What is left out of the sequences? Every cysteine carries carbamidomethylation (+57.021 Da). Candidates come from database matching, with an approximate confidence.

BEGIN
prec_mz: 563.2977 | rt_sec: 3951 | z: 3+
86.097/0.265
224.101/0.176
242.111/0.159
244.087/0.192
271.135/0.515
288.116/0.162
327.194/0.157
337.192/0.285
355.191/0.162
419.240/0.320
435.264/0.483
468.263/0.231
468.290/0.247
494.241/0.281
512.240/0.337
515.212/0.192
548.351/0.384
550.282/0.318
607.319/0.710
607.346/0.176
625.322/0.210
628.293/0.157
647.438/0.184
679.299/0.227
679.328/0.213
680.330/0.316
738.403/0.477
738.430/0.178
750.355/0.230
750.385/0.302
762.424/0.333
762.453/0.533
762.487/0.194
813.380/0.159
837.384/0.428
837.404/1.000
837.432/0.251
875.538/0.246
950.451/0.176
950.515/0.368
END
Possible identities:
#1 DQGVDINALDVLFLR: strong
PTMs: none
Calculated mass: 1686.8941 Da
Precursor error: -13.5 ppm
Bond coverage: 8 of 14
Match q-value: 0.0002
Source protein: Endolytic murein transglycosylase (mltG, A0ABD7CCF3)
Protein's organism: Helicobacter pylori
Fragment assignments:
86.097,imm. L/I
244.087,b2
435.264,y3
515.212,b5
548.351,y4
628.293,b6
647.438,y5
762.453,y6
813.380,b8
875.538,y7

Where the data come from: Recorded for this sample: organism: Helicobacter pylori. The peptides come from proteins digested with trypsin.